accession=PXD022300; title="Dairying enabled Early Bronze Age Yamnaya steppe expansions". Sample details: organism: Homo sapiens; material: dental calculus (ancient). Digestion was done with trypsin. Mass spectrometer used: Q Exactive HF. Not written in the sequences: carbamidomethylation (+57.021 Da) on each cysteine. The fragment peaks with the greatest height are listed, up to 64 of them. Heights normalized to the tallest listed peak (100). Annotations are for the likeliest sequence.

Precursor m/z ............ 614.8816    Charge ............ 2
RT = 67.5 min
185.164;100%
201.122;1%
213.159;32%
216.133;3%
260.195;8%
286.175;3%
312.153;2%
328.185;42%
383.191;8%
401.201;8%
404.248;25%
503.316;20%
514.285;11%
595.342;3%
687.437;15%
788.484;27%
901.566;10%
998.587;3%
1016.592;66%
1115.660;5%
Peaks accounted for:
y2+ 260.195
y4+ 404.248
y5+ 503.316
y7+ 687.437
y8+ 788.484
y9+ 901.566
y10+ 1016.592
y11+ 1115.660
b2+ 213.159
b3+ 328.185
y10-H2O+ 998.587
b6-H2O+ 595.342
a2+ 185.164
int(SK) 216.133
int(LTA) 286.175
int(DLTA) 401.201
Proposed sequence: LVDLTALVGSKL (99%)
Calculated monoisotopic mass: 1227.7438 Da | Explained intensity: 94% | Order not shown by the fragments: A6-L7, G9-S10, K11-L12